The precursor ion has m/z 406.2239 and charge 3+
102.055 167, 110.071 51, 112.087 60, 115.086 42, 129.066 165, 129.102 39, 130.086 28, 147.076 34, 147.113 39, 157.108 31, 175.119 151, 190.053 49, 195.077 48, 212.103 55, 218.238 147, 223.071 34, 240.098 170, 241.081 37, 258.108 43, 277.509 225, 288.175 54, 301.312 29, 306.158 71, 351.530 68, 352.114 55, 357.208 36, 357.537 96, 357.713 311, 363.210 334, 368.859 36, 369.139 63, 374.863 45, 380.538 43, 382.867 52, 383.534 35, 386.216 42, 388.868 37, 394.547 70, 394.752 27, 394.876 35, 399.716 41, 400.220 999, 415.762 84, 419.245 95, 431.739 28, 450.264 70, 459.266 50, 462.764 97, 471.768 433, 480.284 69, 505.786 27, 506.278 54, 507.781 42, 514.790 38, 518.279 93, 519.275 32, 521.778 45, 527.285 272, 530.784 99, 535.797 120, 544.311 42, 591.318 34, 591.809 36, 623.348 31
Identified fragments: 175.119 is y1, 306.158 is y2, 419.245 is y3, 288.175 is y4^2+, 415.762 is y6^2+, 277.509 is y6^3+, 480.284 is y7^2+, 544.311 is y8^2+, 363.210 is y8^3+, 258.108 is b2, 399.716 is b6^2+, 521.778 is b8^2+, 157.108 is y1-18, 357.713 is y5-17^2+, 471.768 is y7-17^2+, 535.797 is y8-17^2+, 240.098 is b2-18, 241.081 is b2-17, 369.139 is b3-18, 102.055 is a1, 400.220 is parent-18^3+, 112.087 is imm. R-17
Likeliest peptide: EQEVRRLMR
Estimated confidence: almost certain
Molecular formula: C49H89N19O15S | Monoisotopic mass: 1215.6506 Da | Intensity explained: 60% | Bonds covered: 7 of 8 | Protein: NADH dehydrogenase [ubiquinone] 1 beta subcomplex subunit 5, mitochondrial (Ndufb5, Q9CQH3) | Residues: 153-161 | Taxon: Mus musculus

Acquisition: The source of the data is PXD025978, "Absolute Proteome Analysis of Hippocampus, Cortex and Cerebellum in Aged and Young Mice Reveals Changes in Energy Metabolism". Sample: Mus musculus. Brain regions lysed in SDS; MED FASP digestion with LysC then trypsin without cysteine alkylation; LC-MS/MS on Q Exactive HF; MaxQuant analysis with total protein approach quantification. The sample: strain: C57BL/10J; extract: SDS lysate, MED FASP LysC and trypsin digest. Peptides were produced with trypsin as the protease. Peptides were fragmented with HCD and the spectra were recorded on Q Exactive HF.